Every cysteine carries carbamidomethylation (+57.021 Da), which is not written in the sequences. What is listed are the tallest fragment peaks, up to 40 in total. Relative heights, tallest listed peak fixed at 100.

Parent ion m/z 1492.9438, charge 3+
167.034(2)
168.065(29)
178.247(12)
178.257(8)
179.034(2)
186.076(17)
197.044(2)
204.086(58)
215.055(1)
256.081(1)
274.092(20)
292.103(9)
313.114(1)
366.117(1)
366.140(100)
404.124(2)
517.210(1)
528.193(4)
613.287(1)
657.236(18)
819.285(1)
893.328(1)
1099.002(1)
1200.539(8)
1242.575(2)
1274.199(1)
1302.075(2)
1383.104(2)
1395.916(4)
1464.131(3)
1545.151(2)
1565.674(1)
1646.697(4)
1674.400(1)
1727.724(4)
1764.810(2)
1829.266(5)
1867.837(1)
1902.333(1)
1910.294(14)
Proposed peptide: unidentified

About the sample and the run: The sample material stems from Homo sapiens. Sample details: material: blood plasma IgG; clinical group: healthy control. Proteins were proteolysed with trypsin. MS/MS on Orbitrap Fusion Lumos, fragmentation by HCD.